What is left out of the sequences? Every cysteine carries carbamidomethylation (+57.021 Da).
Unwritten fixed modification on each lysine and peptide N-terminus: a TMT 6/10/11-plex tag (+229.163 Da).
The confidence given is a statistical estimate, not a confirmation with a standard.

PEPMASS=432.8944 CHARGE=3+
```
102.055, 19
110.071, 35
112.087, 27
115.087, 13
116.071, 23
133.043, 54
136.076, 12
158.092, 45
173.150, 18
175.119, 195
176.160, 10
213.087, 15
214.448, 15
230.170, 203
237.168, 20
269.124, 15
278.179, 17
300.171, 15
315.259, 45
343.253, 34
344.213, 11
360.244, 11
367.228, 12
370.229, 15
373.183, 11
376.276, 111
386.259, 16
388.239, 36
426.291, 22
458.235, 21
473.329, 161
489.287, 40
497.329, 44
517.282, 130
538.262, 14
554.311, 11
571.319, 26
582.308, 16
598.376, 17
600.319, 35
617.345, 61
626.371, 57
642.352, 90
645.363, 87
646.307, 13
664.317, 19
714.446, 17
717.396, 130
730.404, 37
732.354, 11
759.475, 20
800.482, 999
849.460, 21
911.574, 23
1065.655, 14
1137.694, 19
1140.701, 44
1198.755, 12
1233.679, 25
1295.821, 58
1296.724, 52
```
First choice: GTEM[Oxidation]CPK, probability 99%
Modifications: oxidation on M4 | Molecular formula: C48[13C]8H95N11[15N]2O17S2 | Theoretical neutral mass: 1295.6619 Da | Explained intensity: 26% | Bonds covered: 5 of 6 | Species: Homo sapiens | Residues the ladder does not order: G1-T2
Peaks accounted for:
ion	m/z
y1	376.276
y2	473.329
y2^2	237.168
b2	388.239
b3	517.282
b4	664.317
b2-18	370.229
b4-64	600.319
b4-18	646.307
a2	360.244
a3	489.287
immonium E	102.055
immonium C(cam)	133.043
cleaved tag	230.170

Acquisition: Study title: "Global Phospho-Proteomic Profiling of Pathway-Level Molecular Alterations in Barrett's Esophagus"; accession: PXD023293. Sample organism: Homo sapiens. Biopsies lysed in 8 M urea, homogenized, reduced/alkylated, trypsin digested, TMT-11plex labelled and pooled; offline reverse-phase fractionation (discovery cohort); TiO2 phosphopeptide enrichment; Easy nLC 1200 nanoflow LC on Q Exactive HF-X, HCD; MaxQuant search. Experimental condition: material: esophageal biopsy; multiplexed: Barrett's esophagus, paired adjacent normal and non-Barrett's control biopsies. The peptides come from proteins digested with trypsin. The spectra were recorded on Q Exactive HF-X. Where isotope peaks gave a fragment's charge, it was converted to its singly charged m/z.